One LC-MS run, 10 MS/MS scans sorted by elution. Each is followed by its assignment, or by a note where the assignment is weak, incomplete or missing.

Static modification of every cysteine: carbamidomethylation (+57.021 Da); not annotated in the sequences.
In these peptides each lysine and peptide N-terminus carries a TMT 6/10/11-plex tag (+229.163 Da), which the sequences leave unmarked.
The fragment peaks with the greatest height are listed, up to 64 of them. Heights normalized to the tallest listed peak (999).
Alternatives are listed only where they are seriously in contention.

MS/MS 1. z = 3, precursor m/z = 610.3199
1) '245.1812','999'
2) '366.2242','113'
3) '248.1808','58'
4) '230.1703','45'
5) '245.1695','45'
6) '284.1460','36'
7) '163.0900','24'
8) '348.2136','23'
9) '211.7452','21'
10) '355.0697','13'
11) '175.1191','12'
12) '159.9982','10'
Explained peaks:
y1: 175.1191
cleaved tag: 230.1703
Top hit: DRAEQLAQEQQQR
Confidence: 60%
Precursor neutral mass: 1827.938 Da

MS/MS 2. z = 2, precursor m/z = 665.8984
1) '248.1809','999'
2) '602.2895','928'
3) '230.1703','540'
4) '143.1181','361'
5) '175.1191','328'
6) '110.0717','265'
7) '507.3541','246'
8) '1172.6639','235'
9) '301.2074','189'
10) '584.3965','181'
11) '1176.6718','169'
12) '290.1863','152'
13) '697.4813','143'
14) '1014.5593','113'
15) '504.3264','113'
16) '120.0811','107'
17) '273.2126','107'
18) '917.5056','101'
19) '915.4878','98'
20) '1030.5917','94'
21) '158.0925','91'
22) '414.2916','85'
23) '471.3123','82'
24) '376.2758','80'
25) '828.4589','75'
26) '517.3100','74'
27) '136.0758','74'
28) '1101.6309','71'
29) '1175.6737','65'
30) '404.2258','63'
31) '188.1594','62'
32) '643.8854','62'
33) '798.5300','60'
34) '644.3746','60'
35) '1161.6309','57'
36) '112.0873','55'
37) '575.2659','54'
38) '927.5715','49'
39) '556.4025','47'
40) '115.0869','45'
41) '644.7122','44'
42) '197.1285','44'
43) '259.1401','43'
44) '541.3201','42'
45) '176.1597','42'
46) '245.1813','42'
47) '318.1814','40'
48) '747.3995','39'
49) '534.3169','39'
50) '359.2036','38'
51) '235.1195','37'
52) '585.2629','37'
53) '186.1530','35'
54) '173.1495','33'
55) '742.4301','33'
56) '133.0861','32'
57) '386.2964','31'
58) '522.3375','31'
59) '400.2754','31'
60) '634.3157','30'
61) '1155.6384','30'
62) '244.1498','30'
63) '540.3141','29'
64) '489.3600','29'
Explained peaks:
imm R-NH3: 112.0873
y1-NH3: 158.0925
y1: 175.1191
cleaved tag: 230.1703
y2-NH3: 259.1401
a1: 273.2126
b1: 301.2074
a2: 386.2964
y3: 404.2258
b2: 414.2916
b3: 471.3123
a4: 556.4025
b4: 584.3965
y5: 634.3157
b5: 697.4813
y6: 747.3995
b6: 798.5300
y8: 917.5056
b7: 927.5715
y9: 1030.5917
Top hit: ALGLLTEQTR
Confidence: 99%
Precursor neutral mass: 1329.782 Da

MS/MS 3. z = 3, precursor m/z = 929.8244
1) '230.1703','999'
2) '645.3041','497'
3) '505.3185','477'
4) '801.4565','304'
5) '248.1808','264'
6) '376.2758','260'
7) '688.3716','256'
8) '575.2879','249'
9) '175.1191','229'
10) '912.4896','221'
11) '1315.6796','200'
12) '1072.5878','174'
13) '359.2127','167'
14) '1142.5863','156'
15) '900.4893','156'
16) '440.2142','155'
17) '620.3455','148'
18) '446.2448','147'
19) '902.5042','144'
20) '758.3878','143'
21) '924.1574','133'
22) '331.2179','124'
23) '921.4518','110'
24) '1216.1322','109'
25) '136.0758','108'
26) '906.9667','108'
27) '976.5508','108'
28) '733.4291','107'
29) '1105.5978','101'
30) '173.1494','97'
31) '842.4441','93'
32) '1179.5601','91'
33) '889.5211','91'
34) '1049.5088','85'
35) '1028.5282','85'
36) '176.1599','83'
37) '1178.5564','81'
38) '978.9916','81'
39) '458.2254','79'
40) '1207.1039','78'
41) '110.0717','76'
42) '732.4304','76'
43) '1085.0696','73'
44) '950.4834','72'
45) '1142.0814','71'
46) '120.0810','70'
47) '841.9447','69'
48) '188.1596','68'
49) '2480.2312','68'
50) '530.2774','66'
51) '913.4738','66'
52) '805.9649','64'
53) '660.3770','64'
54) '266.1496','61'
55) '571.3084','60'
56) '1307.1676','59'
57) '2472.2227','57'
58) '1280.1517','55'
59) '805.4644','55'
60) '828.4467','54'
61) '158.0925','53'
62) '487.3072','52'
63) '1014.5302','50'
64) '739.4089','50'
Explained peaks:
imm F: 120.0810
imm Y: 136.0758
cleaved tag: 230.1703
a1: 331.2179
b1: 359.2127
y1: 376.2758
y2-H2O: 487.3072
y2: 505.3185
b3: 530.2774
y3: 620.3455
b4: 645.3041
y4: 733.4291
b5: 758.3878
y10 2+: 805.4644
y10 2+ iso1: 805.9649
b10 2+: 841.9447
b10 2+ iso1: 842.4441
y6: 889.5211
b6: 921.4518
precursor-NH3 3+: 924.1574
y7: 976.5508
b7: 1049.5088
y8: 1105.5978
b16 2+: 1142.0814
b16 2+ iso1: 1142.5863
b8: 1178.5564
b8 iso1: 1179.5601
Top hit: EGNDLYQEFKESGVIDEK
Confidence: 99%
Precursor neutral mass: 2786.451 Da

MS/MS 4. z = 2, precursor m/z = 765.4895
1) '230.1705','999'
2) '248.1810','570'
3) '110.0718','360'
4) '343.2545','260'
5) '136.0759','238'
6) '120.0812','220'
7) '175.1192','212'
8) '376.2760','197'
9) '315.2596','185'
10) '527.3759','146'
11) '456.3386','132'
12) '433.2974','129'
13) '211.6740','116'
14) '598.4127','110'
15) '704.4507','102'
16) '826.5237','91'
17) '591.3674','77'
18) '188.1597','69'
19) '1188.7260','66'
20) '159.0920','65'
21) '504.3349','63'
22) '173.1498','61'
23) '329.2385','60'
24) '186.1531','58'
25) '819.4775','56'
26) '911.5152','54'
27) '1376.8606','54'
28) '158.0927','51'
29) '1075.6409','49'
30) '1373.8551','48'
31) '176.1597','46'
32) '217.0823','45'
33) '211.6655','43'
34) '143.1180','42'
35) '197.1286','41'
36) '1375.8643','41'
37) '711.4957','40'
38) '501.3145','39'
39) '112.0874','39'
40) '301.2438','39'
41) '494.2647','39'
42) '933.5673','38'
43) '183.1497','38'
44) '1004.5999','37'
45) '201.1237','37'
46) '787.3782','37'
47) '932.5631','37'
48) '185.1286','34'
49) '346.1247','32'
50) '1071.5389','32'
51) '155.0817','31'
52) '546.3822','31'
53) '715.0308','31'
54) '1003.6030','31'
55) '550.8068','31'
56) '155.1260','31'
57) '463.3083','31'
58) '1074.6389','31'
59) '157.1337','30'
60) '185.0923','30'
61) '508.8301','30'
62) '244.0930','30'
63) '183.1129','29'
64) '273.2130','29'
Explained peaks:
cleaved tag: 230.1705
a1: 315.2596
b1: 343.2545
y1: 376.2760
y2: 433.2974
b2: 456.3386
y3: 504.3349
b3: 527.3759
y4: 591.3674
b4: 598.4127
y5: 704.4507
b5: 711.4957
y6: 819.4775
b6: 826.5237
y7: 932.5631
y7 iso1: 933.5673
y8: 1003.6030
y8 iso1: 1004.5999
y9: 1074.6389
Top hit: ILAAIDLSAGK
Confidence: 99%
Precursor neutral mass: 1528.964 Da

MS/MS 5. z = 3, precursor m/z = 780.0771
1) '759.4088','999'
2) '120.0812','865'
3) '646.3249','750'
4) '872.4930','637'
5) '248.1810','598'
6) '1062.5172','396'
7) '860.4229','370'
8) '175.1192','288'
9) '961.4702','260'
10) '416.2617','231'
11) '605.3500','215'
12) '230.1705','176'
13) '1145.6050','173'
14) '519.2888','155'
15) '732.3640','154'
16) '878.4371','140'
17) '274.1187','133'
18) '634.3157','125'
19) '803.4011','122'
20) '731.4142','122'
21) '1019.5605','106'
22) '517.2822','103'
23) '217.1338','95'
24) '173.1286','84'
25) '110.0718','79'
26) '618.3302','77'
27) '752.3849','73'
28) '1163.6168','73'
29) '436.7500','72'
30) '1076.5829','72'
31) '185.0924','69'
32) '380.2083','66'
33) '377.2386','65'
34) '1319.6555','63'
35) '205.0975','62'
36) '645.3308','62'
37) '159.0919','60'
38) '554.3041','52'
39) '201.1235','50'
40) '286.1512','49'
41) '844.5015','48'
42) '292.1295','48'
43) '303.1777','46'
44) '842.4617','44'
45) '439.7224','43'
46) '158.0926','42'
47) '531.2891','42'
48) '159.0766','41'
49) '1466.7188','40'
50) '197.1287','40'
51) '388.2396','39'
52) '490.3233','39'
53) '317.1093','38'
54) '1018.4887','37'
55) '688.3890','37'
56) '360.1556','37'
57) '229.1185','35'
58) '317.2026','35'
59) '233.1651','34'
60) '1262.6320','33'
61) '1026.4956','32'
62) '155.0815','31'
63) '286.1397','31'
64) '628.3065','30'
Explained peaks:
imm F: 120.0812
y1-NH3: 158.0926
TG internal: 159.0766
SI-CO internal: 173.1286
y1: 175.1192
SI internal: 201.1235
FG internal: 205.0975
DL internal: 229.1185
cleaved tag: 230.1705
FGS-H2O internal: 274.1187
y2-NH3: 286.1512
FGS internal: 292.1295
y2: 303.1777
SND internal: 317.1093
b1: 317.2026
b2: 388.2396
y3: 416.2617
b3: 517.2822
y4: 531.2891
a4: 618.3302
y5: 645.3308
b4: 646.3249
a5: 731.4142
y6: 732.3640
b5: 759.4088
y7: 803.4011
a6: 844.5015
y8: 860.4229
b6: 872.4930
y9: 961.4702
b7: 1019.5605
y10: 1062.5172
b8: 1076.5829
b9-H2O: 1145.6050
b9: 1163.6168
y12: 1262.6320
y13: 1319.6555
y14: 1466.7188
Top hit: SAEEIIFGSITTGASNDLQR
Confidence: 99%
Precursor neutral mass: 2337.209 Da

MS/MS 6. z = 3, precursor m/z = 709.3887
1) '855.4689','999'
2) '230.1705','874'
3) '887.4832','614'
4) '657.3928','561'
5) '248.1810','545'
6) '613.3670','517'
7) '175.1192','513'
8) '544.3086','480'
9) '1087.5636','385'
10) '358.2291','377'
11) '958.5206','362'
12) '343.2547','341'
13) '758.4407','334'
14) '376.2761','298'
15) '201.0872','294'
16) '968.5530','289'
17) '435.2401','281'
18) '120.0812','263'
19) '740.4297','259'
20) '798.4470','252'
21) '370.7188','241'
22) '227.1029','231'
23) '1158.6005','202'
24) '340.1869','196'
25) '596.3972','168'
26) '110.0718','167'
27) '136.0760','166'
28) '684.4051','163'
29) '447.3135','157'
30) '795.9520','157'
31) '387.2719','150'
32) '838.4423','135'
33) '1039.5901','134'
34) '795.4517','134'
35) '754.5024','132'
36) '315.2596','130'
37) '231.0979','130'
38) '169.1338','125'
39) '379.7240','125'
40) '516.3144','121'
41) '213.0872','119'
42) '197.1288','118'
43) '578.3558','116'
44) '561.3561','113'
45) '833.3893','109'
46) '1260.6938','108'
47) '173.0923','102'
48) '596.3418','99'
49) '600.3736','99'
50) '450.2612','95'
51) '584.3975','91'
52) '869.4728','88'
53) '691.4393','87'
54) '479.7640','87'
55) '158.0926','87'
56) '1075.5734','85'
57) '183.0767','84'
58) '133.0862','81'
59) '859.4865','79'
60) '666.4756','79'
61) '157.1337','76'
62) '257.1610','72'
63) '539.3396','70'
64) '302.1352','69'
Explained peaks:
y1-NH3: 158.0926
EA-CO internal: 173.0923
y1: 175.1192
EA-H2O internal: 183.0767
EA internal: 201.0872
TE-H2O internal: 213.0872
PE internal: 227.1029
cleaved tag: 230.1705
TE internal: 231.0979
y2-NH3: 257.1610
TEA internal: 302.1352
PEL internal: 340.1869
b1: 358.2291
y3: 387.2719
y4: 516.3144
b2: 544.3086
y5-NH3: 596.3418
y5: 613.3670
b3: 657.3928
y6: 684.4051
b4-H2O: 740.4297
b4: 758.4407
y7: 798.4470
y8-NH3: 838.4423
y8: 855.4689
a5: 859.4865
b5-H2O: 869.4728
b5: 887.4832
b6: 958.5206
y9: 968.5530
y10: 1039.5901
b7: 1087.5636
b8: 1158.6005
Top hit: QWLTEAEALGNAPELVR
Confidence: 99%
Precursor neutral mass: 2125.144 Da

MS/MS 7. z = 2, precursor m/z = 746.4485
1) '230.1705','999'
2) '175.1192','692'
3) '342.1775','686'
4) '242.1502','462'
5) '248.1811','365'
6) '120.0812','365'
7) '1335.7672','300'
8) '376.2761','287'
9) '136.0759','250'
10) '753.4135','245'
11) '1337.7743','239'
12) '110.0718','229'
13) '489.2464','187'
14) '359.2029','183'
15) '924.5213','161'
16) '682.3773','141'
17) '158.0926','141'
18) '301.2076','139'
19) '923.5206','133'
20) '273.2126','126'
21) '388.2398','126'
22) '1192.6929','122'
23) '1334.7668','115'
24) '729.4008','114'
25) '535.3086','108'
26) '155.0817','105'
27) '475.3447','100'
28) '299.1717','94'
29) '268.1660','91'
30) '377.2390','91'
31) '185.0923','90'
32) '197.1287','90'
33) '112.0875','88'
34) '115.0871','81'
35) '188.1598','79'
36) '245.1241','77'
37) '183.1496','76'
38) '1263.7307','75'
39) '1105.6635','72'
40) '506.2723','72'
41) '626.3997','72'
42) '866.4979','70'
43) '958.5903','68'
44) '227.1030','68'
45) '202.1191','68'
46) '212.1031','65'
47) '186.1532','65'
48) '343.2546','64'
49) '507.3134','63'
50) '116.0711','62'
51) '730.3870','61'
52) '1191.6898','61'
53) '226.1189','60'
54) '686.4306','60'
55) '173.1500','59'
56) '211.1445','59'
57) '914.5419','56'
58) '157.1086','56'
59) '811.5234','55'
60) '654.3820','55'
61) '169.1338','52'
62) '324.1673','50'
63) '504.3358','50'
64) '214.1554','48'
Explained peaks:
imm R-NH3: 112.0875
imm F: 120.0812
y1-H2O: 157.1086
y1-NH3: 158.0926
y1: 175.1192
cleaved tag: 230.1705
AIG internal: 242.1502
IGP internal: 268.1660
a1: 273.2126
b1: 301.2076
b2: 388.2398
a3: 507.3134
b3: 535.3086
y6: 626.3997
a4: 654.3820
b4: 682.3773
b5: 753.4135
b6: 866.4979
b7: 923.5206
y11: 1191.6898
Top hit: ASFFAIGPLLAR
Confidence: 99%
Precursor neutral mass: 1490.882 Da

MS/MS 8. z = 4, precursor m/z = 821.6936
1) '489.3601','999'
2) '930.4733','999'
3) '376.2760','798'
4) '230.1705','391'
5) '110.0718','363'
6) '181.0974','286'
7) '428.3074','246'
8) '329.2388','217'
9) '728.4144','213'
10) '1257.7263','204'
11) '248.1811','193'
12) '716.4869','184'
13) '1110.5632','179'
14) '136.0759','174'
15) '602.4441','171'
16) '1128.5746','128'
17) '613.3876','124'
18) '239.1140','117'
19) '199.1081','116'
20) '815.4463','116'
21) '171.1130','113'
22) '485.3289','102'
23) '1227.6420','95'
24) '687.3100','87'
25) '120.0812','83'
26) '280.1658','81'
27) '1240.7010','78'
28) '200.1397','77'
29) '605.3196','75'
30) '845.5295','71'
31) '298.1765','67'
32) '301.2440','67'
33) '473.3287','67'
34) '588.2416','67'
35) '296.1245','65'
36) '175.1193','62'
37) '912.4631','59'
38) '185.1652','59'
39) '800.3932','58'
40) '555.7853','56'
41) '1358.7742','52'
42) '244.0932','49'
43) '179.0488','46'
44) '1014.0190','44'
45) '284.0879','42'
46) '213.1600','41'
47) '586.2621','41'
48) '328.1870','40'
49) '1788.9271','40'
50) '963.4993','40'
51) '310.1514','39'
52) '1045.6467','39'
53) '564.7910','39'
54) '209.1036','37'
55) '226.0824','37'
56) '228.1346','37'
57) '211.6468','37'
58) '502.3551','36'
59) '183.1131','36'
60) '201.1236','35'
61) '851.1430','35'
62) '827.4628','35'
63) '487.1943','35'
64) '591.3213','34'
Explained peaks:
imm H: 110.0718
imm Y: 136.0759
PT-CO internal: 171.1130
PT-H2O internal: 181.0974
TV-H2O internal: 183.1131
VI-CO internal: 185.1652
PT internal: 199.1081
NL-CO internal: 200.1397
TV internal: 201.1236
AH internal: 209.1036
VI internal: 213.1600
NL internal: 228.1346
cleaved tag: 230.1705
HT internal: 239.1140
QD internal: 244.0932
PTV-H2O internal: 280.1658
PTV internal: 298.1765
a1: 301.2440
AHT internal: 310.1514
IVD internal: 328.1870
b1: 329.2388
y1: 376.2760
b2: 428.3074
b3: 485.3289
DYAH internal: 487.1943
y2: 489.3601
y3: 602.4441
b4: 613.3876
y4: 716.4869
b5: 728.4144
b6: 815.4463
y5: 845.5295
b7-H2O: 912.4631
b7: 930.4733
b16 2+: 963.4993
b17 2+: 1014.0190
y7: 1045.6467
b9-H2O: 1110.5632
b9: 1128.5746
b10: 1227.6420
y9-NH3: 1240.7010
y9: 1257.7263
y10: 1358.7742
b15: 1788.9271
Top hit: VVGQDSDPTVIVDYAHTPDSLENLLK
Confidence: 99%
Precursor neutral mass: 3282.745 Da

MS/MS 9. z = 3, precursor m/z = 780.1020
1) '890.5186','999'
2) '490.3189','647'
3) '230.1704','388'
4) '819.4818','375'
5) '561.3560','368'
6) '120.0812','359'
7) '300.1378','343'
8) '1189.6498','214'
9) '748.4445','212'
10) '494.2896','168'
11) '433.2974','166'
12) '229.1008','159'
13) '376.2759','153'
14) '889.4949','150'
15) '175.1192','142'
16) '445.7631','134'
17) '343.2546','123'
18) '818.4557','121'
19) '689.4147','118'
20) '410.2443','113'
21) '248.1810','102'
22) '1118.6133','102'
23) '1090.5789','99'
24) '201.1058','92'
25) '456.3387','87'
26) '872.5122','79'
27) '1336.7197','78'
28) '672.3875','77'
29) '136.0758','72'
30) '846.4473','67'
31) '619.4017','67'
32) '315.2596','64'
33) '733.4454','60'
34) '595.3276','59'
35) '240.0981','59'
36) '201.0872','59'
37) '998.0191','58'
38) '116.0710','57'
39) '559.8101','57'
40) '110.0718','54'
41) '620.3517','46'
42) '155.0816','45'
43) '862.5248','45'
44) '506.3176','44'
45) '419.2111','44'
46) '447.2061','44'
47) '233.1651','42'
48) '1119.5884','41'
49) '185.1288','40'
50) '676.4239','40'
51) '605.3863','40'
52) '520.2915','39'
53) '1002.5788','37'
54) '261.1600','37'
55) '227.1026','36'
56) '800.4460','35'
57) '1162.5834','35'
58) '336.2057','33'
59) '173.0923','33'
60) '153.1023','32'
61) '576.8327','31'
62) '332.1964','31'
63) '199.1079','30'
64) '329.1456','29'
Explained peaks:
imm F: 120.0812
imm Y: 136.0758
EA-CO internal: 173.0923
LA internal: 185.1288
EA internal: 201.0872
PM-CO internal: 201.1058
PM internal: 229.1008
cleaved tag: 230.1704
FL-CO internal: 233.1651
FL internal: 261.1600
APM internal: 300.1378
a1: 315.2596
AEQ internal: 329.1456
AFL internal: 332.1964
b1: 343.2546
y1: 376.2759
y2: 433.2974
PMAF internal: 447.2061
b2: 456.3387
y3: 490.3189
y4: 561.3560
b3: 619.4017
y5-NH3: 672.3875
y5: 689.4147
b4: 748.4445
y6-H2O: 800.4460
y6: 818.4557
b5: 819.4818
a6: 862.5248
b6-H2O: 872.5122
y7: 889.4949
b6: 890.5186
y8: 1002.5788
b8: 1118.6133
b9: 1189.6498
b10: 1336.7197
Top hit: LLYEAAPMAFLAEQAGGK
Confidence: 99%
Precursor neutral mass: 2337.284 Da

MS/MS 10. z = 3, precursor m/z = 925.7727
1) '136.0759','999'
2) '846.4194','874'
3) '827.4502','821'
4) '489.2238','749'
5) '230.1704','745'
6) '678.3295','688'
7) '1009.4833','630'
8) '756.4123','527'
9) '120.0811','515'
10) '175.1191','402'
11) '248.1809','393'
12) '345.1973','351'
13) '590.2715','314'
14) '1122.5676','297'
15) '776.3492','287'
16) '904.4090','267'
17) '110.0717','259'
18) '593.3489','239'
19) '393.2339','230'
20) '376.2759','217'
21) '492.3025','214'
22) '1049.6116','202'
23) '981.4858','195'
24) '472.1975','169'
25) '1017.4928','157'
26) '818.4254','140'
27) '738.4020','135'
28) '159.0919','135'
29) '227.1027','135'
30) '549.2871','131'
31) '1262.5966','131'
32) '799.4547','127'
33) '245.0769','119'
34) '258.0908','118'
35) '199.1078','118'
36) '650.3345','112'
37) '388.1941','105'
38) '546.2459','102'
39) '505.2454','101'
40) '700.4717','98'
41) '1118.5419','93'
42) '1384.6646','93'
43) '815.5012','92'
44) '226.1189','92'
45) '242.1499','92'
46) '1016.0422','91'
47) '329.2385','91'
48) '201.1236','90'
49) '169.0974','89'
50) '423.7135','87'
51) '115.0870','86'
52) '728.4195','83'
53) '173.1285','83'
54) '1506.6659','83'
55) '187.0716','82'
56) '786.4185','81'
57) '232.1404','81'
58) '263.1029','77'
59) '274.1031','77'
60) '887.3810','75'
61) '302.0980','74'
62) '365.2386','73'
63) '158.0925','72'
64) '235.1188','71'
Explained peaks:
imm F: 120.0811
imm Y: 136.0759
y1-NH3: 158.0925
imm W: 159.0919
PA internal: 169.0974
y1: 175.1191
EG internal: 187.0716
TP internal: 199.1078
EP internal: 227.1027
cleaved tag: 230.1704
y2: 232.1404
IQ internal: 242.1499
DE internal: 245.0769
PC internal: 258.0908
FD internal: 263.1029
EGS internal: 274.1031
DEG internal: 302.0980
b1: 345.1973
y4-NH3: 472.1975
y4: 489.2238
b3: 549.2871
y5: 590.2715
a4: 650.3345
b4: 678.3295
y6: 776.3492
a6: 818.4254
b6: 846.4194
y7-NH3: 887.3810
y7: 904.4090
a7: 981.4858
b7: 1009.4833
y8: 1017.4928
y9: 1118.5419
b8: 1122.5676
y11: 1262.5966
b10: 1384.6646
y13: 1506.6659
Top hit: DGFEPAYLFDEGSTIQWTPCGR
Confidence: 99%
Precursor neutral mass: 2774.296 Da

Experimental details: The analysed material came from Synechococcus elongatus PCC 7942 = FACHB-805. The study installs and optimizes an orthogonal degron system for inducible, controlled protein degradation in the cyanobacterium Synechococcus elongatus PCC 7942. Proteome-wide effects were assessed by TMT-labelled quantitative proteomics comparing uninduced cultures with cultures induced for 2 h and 4 h, three replicates each, all multiplexed in one run. Sample details: strain: PCC 7942; method: TMT labelling, nanoLC-MS/MS Q Exactive HF-X, HCD DDA; mixed conditions: uninduced, 2 h induced, 4 h induced degron system (3 replicates each). The enzyme used for digestion was trypsin.